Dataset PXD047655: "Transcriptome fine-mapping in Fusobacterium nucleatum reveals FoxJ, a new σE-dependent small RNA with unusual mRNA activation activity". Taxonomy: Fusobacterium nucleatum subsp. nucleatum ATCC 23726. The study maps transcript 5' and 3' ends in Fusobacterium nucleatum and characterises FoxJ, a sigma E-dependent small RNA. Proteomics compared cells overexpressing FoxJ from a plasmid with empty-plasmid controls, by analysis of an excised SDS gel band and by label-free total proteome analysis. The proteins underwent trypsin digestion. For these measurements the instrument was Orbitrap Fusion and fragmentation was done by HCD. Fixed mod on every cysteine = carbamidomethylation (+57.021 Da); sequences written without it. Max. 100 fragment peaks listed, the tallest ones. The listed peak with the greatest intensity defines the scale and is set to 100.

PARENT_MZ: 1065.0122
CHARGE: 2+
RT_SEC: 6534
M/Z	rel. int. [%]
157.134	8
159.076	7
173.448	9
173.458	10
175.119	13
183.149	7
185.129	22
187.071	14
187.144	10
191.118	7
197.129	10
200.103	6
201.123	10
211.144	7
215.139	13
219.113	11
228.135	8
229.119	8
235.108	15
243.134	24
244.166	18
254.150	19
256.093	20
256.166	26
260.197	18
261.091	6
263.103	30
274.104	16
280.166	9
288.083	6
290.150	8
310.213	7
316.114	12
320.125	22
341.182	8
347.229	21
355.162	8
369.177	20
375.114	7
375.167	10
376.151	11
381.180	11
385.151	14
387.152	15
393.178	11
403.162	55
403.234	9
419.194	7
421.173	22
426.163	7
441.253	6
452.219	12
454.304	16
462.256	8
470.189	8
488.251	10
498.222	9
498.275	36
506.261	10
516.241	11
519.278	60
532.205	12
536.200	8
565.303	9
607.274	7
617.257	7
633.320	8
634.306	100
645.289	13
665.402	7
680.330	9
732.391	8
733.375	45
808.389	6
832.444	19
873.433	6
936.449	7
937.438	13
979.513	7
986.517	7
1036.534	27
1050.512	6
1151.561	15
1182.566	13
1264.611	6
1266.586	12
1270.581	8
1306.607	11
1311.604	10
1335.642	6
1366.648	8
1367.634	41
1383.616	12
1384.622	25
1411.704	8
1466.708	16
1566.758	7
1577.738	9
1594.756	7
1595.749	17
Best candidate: ALAFAQQADYLEQDLAM[Oxidation]SK [high]
Modifications: oxidation on M17
Elemental formula: C93H145N23O32S
Calculated mass: 2128.0147 Da
Error: -2.3 ppm
Intensity explained: 11%
From protein: glycerophosphodiester phosphodiesterase (glpQ, D5REY0)
Position in protein: 46-64
Observed mass: 2128.010 Da
Order taken from the database: A1-L2, A5-Y10, M17-K19
Peaks accounted for:
ion	m/z
y3	381.180
y4	452.219
y5	565.303
y6	680.330
y7	808.389
y8	937.438
y9	1050.512
b2	185.129
b3	256.166
b4	403.234
y8-CH4SO	873.433
y9-CH4SO	986.517
y11-CH4SO	1264.611
y12-CH4SO	1335.642
a2	157.134
Likely co-fragmented peptide: FDGTIEVTDDGFVVNGDSIK, charge 2, m/z 1064.51; its peaks: y2 260.197, b2 263.103, b3 320.125, y3 347.229, b4 421.173, y4 462.256, y5 519.278, y6 633.320, y7 732.391, y13 1366.648, y15 1594.756